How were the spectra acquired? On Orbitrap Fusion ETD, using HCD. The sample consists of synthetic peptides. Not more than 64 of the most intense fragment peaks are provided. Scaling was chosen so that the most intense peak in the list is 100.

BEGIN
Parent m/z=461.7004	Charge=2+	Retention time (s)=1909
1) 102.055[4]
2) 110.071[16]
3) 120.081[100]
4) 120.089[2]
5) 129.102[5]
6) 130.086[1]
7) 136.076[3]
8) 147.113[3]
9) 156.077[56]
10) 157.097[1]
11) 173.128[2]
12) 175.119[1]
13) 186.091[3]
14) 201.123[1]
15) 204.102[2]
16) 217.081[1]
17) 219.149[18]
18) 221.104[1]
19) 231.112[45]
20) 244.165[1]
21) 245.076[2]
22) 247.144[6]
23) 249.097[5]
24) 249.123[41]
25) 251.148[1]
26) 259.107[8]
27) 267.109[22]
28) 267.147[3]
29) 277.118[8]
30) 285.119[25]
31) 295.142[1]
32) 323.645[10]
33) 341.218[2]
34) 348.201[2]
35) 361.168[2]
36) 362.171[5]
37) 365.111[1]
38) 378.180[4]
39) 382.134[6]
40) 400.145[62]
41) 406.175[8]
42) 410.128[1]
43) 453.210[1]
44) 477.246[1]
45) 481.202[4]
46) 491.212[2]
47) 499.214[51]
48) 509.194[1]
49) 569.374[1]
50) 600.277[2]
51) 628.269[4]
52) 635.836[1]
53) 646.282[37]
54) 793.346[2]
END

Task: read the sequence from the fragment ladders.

The precursor ion at m/z 461.7004 carries charge 2+, so its neutral mass is 921.386 Da.

The y series is read from the C-terminus and starts from water plus a proton (19.018):
y1 156.077: +137.059 = H
y2 285.119: +129.042 = E
y3 400.145: +115.026 = D
y4 499.214: +99.069 = V
y5 646.282: +147.068 = F
y6 793.346: +147.064 = F
From the last y ion up to MH+: 129.05 = E

We match the spectrum to EFFVDEH, calculated mass 921.387 Da.

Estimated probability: 0.99
Labelled peaks: a1 (102.055), immonium H (110.071), immonium F (120.081), y1 (156.077), internal DE-CO (217.081), internal FV-CO (219.149), internal DE (245.076), internal FV (247.144), a2 (249.123), b2-H2O (259.107), y2-H2O (267.109), internal FF-CO (267.147), b2 (277.118), y2 (285.119), internal FF (295.142), y5^2 (323.645), internal FVD (362.171), y3-H2O (382.134), y3 (400.145), b3-H2O (406.175), y4-H2O (481.202), internal FVDE (491.212), y4 (499.214), y5-H2O (628.269), y5 (646.282), y6 (793.346)